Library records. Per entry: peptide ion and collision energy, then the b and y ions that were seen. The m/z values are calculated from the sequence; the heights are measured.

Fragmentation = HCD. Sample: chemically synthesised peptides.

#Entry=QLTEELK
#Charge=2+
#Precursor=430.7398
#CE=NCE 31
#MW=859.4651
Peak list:
147.1128 (100) y1
242.1499 (16) b2
260.1969 (89) y2
310.1685 (19) y5(2+)
389.2395 (44) y3
472.2402 (3) b4
518.2820 (38) y4
619.3297 (92) y5
714.3668 (3) b6
732.4138 (8) y6
//

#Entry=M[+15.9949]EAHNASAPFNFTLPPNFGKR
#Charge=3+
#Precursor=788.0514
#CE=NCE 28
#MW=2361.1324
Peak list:
175.1190 (3) y1
277.0853 (2) b2
348.1224 (2) b3
359.7034 (3) y6(2+)
408.2298 (45) y7(2+)
463.1953 (5) b9(2+)
464.7718 (4) y8(2+)
485.1813 (2) b4
515.2957 (2) y9(2+)
536.7295 (4) b10(2+)
588.8298 (2) y10(2+)
593.7509 (10) b11(2+)
599.2242 (2) b5
645.8513 (1) y11(2+)
667.2852 (19) b12(2+)
670.2614 (4) b6
717.8090 (7) b13(2+)
757.2933 (4) b7
767.9119 (4) y13(2+)
815.4523 (100) y7
828.3305 (38) b8
882.4650 (1) y16(2+)
928.5363 (16) y8
939.4865 (1) y17(2+)
1008.0159 (2) y18(2+)
1029.5840 (16) y9
1072.4517 (8) b10
1094.5177 (2) b20(2+)
1176.6523 (5) y10
1186.4946 (6) b11
1290.6953 (2) y11
1333.5630 (2) b12
1434.6107 (1) b13
1547.6947 (3) b14
//

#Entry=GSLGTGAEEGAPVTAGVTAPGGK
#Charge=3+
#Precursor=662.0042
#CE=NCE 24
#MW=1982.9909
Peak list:
315.1663 (10) b4
315.1845 (7) y7(2+)
358.2085 (51) y4
429.2456 (8) y5
429.7376 (18) y10(2+)
527.7982 (76) y12(2+)
530.2933 (15) y6
544.2725 (7) b7
629.3617 (11) y7
686.3832 (100) y8
757.4203 (40) y9
784.8994 (6) y18(2+)
835.4232 (9) y19(2+)
858.4680 (48) y10
859.3792 (6) b10
863.9340 (17) y20(2+)
920.4760 (8) y21(2+)
930.4163 (48) b11
1054.5891 (28) y12
1126.5375 (22) b13
1227.5852 (7) b14
//

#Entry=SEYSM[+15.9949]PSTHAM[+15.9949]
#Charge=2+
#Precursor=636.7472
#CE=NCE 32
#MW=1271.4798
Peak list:
166.0532 (30) y1
217.0819 (37) b2
237.0903 (4) y2
330.1445 (3) y6(2+)
374.1493 (11) y3
380.1452 (11) b3
403.6622 (4) y7(2+)
447.1782 (4) y8(2+)
467.1772 (7) b4
475.1969 (7) y4
528.7099 (4) y9(2+)
562.2290 (6) y5
614.2126 (2) b5
659.2817 (100) y6
806.3171 (10) y7
893.3492 (27) y8
1056.4125 (8) y9
//